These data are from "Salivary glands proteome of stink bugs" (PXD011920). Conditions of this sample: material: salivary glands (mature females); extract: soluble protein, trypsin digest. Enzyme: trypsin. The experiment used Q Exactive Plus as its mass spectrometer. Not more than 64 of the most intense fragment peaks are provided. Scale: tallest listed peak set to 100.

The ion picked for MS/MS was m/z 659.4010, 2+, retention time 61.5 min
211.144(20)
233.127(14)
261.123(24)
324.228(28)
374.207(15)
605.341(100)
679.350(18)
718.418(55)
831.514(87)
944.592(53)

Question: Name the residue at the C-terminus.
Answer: Arginine (R)

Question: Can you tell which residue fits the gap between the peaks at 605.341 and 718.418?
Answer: Peak-to-peak difference 113.077; matches leucine or isoleucine (L/I), residue mass 113.084.

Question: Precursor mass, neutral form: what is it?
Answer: Take the m/z, subtract 1.00728, multiply what remains by 2, and you get 1316.787 Da.

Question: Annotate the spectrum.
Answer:
211.144  int PL
233.127  a2
261.123  b2
324.228  int PLL
374.207  b3
605.341  y5
718.418  y6
831.514  y7
944.592  y8

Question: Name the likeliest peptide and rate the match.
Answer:
* YPLLLLPVFSR - 99%

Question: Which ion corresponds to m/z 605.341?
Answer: m/z 605.341 is y5: the last 5 residues (PVFSR), charge 1+.

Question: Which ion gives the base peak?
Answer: m/z 605.341 corresponds to y5, i.e. the last 5 residues (PVFSR), charge 1+.

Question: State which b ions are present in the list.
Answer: b2 and b3.

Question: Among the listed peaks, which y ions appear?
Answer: y5, y6, y7 and y8.